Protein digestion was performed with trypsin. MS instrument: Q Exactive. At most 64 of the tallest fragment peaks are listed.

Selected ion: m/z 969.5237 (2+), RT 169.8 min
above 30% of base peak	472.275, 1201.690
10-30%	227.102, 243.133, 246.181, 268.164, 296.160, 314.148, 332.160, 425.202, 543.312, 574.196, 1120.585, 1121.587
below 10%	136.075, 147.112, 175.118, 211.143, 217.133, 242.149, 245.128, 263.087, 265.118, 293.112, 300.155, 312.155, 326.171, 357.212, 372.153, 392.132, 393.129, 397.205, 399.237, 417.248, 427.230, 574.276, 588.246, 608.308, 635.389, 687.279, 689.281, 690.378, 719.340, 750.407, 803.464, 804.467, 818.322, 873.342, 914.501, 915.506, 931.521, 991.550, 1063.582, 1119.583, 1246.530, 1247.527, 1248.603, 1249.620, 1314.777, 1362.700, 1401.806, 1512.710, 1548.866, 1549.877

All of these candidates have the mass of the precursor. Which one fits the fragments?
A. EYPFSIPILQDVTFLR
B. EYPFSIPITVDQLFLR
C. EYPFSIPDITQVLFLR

(A)
The number of matched b and y ions is 9 for A, 7 for B and 6 for C.

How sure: very strong, 99%
Fragment assignments:
m/z 136.075: imm Y
m/z 175.118: y1
m/z 265.118: a2
m/z 293.112: b2
m/z 314.148: internal PFS-18
m/z 332.160: internal PFS
m/z 372.153: b3-18
m/z 635.389: y5
m/z 719.340: b6-18
m/z 750.407: y6
m/z 991.550: y8
m/z 1201.690: y10
m/z 1314.777: y11
m/z 1401.806: y12
m/z 1548.866: y13
m/z 1549.877: y13 isotope